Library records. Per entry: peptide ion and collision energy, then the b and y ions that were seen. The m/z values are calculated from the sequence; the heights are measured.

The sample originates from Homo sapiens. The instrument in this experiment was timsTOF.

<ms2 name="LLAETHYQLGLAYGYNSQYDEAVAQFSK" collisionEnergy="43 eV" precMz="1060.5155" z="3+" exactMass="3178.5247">
<x>381.2133 509.2718 580.3090 655.8588 750.4145 879.4570 935.4182 947.9703 970.9367 994.4840 1055.9895 1069.5676 1093.5312 1157.5474 1285.6060 1310.7103 1473.7737</x>
<rel_int>52 76 52 70 31 19 58 100 82 67 58 46 65 53 21 39 27</rel_int>
<ion>"y3" "y4" "y5" "b12²⁺" "y7" "y8" "y16²⁺" "b17²⁺" "y17²⁺" "y9" "y19²⁺" "b9" "b19²⁺" "y10" "y11" "b12" "b13"</ion>
</ms2>

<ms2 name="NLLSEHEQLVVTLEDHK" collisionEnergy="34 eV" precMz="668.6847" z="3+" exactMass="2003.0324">
<x>228.1343 341.2183 399.1987 421.2243 476.2302 528.2413 582.3064 641.3253 655.8512 682.3644 694.3519 724.3806 742.3730 788.9019 823.3945 832.4179 841.4414 888.9600 940.5098 945.5020 951.4531 1053.5939 1064.5371 1163.6055 1181.6525</x>
<rel_int>30 44 30 13 37 42 71 15 44 44 13 59 78 100 53 73 56 50 28 28 46 55 32 11 24</rel_int>
<ion>"b2" "b3" "y3" "y7²⁺" "b8²⁺" "y4" "b10²⁺" "y5" "y11²⁺" "b12²⁺" "b6" "y12²⁺" "y6" "y13²⁺" "b7" "y14²⁺" "y7" "y15²⁺" "y8" "y16²⁺" "b8" "y9" "b9" "b10" "y10"</ion>
</ms2>

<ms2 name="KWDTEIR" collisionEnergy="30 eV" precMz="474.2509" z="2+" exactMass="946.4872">
<x>288.2030 315.1815 430.2085 518.2933 633.3203 819.3995</x>
<rel_int>90 55 85 87 76 100</rel_int>
<ion>"y2" "b2" "b3" "y4" "y5" "y6"</ion>
</ms2>

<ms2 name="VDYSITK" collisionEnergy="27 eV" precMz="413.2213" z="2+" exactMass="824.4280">
<x>248.1605 361.2445 448.2766 611.3399 726.3668</x>
<rel_int>58 27 45 40 100</rel_int>
<ion>"y2" "y3" "y4" "y5" "y6"</ion>
</ms2>

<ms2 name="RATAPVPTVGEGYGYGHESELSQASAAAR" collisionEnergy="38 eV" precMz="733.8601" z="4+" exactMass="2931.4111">
<x>238.1348 329.1932 388.2303 400.2303 447.2638 475.2623 546.2994 596.3515 674.3580 678.8287 678.8489 707.3395 761.3900 788.8712 794.4519 817.3819 874.4741 893.5203 898.9136 927.4243 950.5418 991.9456 1003.5167 1020.4563 1029.9794 1090.5487 1120.5144 1130.0375 1169.0408 1194.0668 1219.5913 1299.6692 1356.6503 1356.6907 1413.6718</x>
<rel_int>41 17 41 35 42 22 41 100 38 23 25 26 26 36 29 14 15 17 54 19 27 22 27 17 25 23 20 29 23 21 29 13 4 4 22</rel_int>
<ion>"y5²⁺" "b3" "y4" "b4" "b9²⁺" "y5" "y6" "b6" "y7" "y13²⁺" "b14²⁺" "y14²⁺" "y8" "y15²⁺" "b8" "y16²⁺" "y9" "b9" "y17²⁺" "y18²⁺" "b10" "y19²⁺" "y10" "y20²⁺" "b20²⁺" "y11" "y22²⁺" "b22²⁺" "y23²⁺" "b23²⁺" "y12" "b13" "y13" "b14" "y14"</ion>
</ms2>

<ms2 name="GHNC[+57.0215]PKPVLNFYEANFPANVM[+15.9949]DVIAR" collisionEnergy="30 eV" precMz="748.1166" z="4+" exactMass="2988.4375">
<x>360.6891 458.3085 469.1612 551.2897 559.2822 573.3355 624.8239 632.8164 714.3481 720.3709 778.8694 814.3879 819.4393 863.4169 871.4094 933.4822 944.9436 993.4700 1028.9885 1101.5721 1117.5571 1135.5442</x>
<rel_int>43 37 27 59 69 49 58 79 48 48 44 37 24 26 100 50 41 31 42 23 26 30</rel_int>
<ion>"y6²⁺" "y4" "b4" "y10²⁺" "b10²⁺" "y5" "y11²⁺" "b11²⁺" "b12²⁺" "y6" "b13²⁺" "b14²⁺" "y7" "y15²⁺" "b15²⁺" "y8" "b16²⁺" "b17²⁺" "b18²⁺" "y10" "b10" "b20²⁺"</ion>
</ms2>

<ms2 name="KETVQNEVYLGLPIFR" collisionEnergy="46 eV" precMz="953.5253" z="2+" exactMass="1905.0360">
<x>458.2609 532.3242 586.3195 702.4297 815.5138 928.4734 978.5771 1320.7311</x>
<rel_int>100 71 37 61 53 54 40 59</rel_int>
<ion>"b4" "y4" "b5" "y6" "y7" "b8" "y8" "y11"</ion>
</ms2>

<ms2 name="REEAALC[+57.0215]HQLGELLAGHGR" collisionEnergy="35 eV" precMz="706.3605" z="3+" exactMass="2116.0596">
<x>426.2208 455.2487 484.2244 486.2307 548.2537 610.3420 633.3064 670.3519 723.4260 754.3698 830.3825 852.4686 909.4901 967.4414 1022.5742 1150.6327</x>
<rel_int>84 57 71 49 100 58 64 51 9 81 24 22 62 41 43 44</rel_int>
<ion>"y4" "y9²⁺" "b8²⁺" "b4" "b9²⁺" "y6" "b11²⁺" "b6" "y7" "b13²⁺" "b7" "y8" "y9" "b8" "y10" "y11"</ion>
</ms2>

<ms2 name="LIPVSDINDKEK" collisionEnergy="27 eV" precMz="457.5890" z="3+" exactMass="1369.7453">
<x>404.2504 474.7353 524.2695 572.7958 633.3203 746.4043 861.4312 948.4633 1047.5317</x>
<rel_int>42 100 91 71 38 92 24 56 31</rel_int>
<ion>"y3" "y8²⁺" "y9²⁺" "y10²⁺" "y5" "y6" "y7" "y8" "y9"</ion>
</ms2>